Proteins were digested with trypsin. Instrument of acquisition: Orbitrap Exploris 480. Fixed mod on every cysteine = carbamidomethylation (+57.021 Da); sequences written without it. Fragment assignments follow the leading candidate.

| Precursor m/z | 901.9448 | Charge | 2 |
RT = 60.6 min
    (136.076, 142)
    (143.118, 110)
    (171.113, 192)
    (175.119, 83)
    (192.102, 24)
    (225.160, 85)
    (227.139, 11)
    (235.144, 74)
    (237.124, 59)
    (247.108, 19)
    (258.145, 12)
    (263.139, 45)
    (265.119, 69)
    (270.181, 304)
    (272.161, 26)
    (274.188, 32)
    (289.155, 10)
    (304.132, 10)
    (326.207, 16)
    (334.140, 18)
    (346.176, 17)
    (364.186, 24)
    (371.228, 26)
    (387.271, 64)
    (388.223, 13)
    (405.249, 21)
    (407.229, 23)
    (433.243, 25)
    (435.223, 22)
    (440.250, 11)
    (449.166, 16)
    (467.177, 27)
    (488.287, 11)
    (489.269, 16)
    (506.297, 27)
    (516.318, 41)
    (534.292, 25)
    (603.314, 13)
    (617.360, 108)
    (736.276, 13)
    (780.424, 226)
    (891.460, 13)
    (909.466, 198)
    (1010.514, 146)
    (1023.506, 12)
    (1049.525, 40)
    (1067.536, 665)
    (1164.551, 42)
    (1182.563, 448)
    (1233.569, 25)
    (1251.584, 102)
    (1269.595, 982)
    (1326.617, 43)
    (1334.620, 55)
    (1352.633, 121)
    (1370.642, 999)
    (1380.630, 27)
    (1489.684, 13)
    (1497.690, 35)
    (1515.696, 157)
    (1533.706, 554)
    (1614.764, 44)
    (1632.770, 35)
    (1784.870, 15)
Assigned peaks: 175.119 y1, 274.188 y2, 387.271 y3, 516.318 y4, 617.360 y5, 780.424 y6, 909.466 y7, 1010.514 y8, 1067.536 y9, 1182.563 y10, 1269.595 y11, 1370.642 y12, 1533.706 y13, 1632.770 y14, 171.113 b2, 270.181 b3, 433.243 b4, 534.292 b5, 891.460 y7-H2O, 1049.525 y9-H2O, 1164.551 y10-H2O, 1251.584 y11-H2O, 1352.633 y12-H2O, 1515.696 y13-H2O, 1614.764 y14-H2O, 603.314 b6-H2O, 143.118 a2, 405.249 a4, 506.297 a5, 235.144 internal-VY-CO, 237.124 internal-YT-CO, 247.108 internal-YT-H2O, 263.139 internal-VY, 265.119 internal-YT, 346.176 internal-VYT-H2O, 364.186 internal-VYT, 467.177 internal-YTSD, 136.076 imm Y
Call: GLVYTSDGTEYTELVR
Estimated confidence: high, 99%
Modifications: none | Monoisotopic mass: 1801.8734 Da | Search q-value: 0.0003 | Order not fixed by the main ion series: G1-L2